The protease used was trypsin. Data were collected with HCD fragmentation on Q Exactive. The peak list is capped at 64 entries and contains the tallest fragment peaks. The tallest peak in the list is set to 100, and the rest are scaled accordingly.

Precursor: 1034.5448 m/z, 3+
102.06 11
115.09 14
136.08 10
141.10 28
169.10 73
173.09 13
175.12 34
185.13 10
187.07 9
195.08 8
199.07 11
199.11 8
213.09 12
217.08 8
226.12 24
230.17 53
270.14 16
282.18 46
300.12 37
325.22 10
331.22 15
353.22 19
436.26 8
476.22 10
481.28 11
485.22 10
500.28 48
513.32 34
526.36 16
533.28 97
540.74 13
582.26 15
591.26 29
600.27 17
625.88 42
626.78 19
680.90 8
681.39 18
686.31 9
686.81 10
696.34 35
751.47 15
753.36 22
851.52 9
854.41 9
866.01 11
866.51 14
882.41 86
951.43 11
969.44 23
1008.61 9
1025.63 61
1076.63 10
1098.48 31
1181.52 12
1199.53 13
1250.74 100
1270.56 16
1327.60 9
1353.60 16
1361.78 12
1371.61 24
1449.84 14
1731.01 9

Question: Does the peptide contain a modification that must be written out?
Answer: Yes, it carries a TMT 6/10/11-plex tag on the N-terminus, deamidation on Q6 and a TMT 6/10/11-plex tag on K21.

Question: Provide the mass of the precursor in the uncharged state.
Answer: A neutral mass of 3100.613 Da follows from (m/z − 1.00728) × 3.

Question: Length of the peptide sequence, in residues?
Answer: A total of 25 residues.

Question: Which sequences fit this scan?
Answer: [TMT6plex]-TSDYGQ[Deamidated]SETATPALAQPQPAK[TMT6plex]PVER
Assignment confidence: secure, 99%

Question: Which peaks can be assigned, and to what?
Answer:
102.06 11 imm E
115.09 14 none
136.08 10 imm Y
141.10 28 PA-CO internal
169.10 73 PA internal
173.09 13 TA internal
175.12 34 y1
185.13 10 AL internal
187.07 9 GQ[Deamidated] internal
195.08 8 none
199.07 11 Q[Deamidated]S-H2O internal
199.11 8 TP internal
213.09 12 none
217.08 8 Q[Deamidated]S internal
226.12 24 QP internal
230.17 53 tag ion
270.14 16 ATP internal
282.18 46 PAL internal
300.12 37 none
325.22 10 none
331.22 15 b1
353.22 19 PALA internal
436.26 8 none
476.22 10 none
481.28 11 PALAQ internal
485.22 10 none
500.28 48 y4
513.32 34 y7 2+
526.36 16 PAK[TMT6plex] internal
533.28 97 b3
540.74 13 none
582.26 15 none
591.26 29 none
600.27 17 none
625.88 42 y9 2+
626.78 19 none
680.90 8 y10-H2O 2+
681.39 18 y10-NH3 2+
686.31 9 none
686.81 10 none
696.34 35 b4
751.47 15 PQPAK[TMT6plex] internal
753.36 22 b5
851.52 9 PAK[TMT6plex]PVE internal
854.41 9 a6
866.01 11 y14 2+
866.51 14 y14 2+ iso1
882.41 86 b6
951.43 11 b7-H2O
969.44 23 b7
1008.61 9 y7-NH3
1025.63 61 y7
1076.63 10 none
1098.48 31 b8
1181.52 12 b9-H2O
1199.53 13 b9
1250.74 100 y9
1270.56 16 b10
1327.60 9 none
1353.60 16 b11-H2O
1361.78 12 y10-NH3
1371.61 24 b11
1449.84 14 y11
1731.01 9 y14

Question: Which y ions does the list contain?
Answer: y1, y4, y7, y9, y11 and y14.

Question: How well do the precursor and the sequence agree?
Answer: Error +1.4 ppm vs. calculated m/z 1034.5434.

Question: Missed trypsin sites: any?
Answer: No, none.